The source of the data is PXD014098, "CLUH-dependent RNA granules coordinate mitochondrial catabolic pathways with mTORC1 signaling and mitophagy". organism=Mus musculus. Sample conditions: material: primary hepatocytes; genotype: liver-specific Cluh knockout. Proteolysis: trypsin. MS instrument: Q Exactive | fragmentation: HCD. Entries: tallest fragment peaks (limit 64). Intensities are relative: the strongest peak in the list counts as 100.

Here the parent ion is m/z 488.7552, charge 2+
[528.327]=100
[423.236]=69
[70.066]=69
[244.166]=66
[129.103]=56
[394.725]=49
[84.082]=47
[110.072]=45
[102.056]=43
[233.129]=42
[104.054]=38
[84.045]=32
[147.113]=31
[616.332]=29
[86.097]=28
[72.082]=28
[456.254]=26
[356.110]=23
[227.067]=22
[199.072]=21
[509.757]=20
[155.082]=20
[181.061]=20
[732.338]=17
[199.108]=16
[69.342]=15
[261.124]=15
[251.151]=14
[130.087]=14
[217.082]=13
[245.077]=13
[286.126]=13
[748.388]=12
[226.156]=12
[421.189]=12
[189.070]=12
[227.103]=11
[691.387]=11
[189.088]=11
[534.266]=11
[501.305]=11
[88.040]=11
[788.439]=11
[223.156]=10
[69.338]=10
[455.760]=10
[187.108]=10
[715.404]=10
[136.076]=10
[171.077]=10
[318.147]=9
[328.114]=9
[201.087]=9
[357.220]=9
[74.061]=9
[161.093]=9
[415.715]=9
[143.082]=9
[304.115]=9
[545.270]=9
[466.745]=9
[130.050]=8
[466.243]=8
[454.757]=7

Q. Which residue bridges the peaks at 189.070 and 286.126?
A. The gap comes to 97.056. The residue that fits is proline (P), residue mass 97.053.

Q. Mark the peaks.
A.
ion	m/z
y1	147.11
y4	528.33
y5	691.39
y6	788.44
y6^2+	394.73
y7^2+	423.24
b2	189.07
b3	286.13
y1-H2O	129.10
y1-NH3	130.09
internal GPY	318.15
immonium P	70.07
immonium Q-NH3	84.05
immonium K-NH3	84.08
immonium M	104.05
immonium Y	136.08

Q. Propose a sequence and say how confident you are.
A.
1. MGPYPQRK [99%]

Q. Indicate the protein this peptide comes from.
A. Hypoxia up-regulated protein 1 (Hyou1, Q9JKR6), residues 473 to 480.

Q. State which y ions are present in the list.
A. y1, y4, y5, y6 and y7.

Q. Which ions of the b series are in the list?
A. b2 and b3.

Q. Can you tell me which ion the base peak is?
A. That peak, m/z 528.327, is y4: the last 4 residues (PQRK), charge 1+.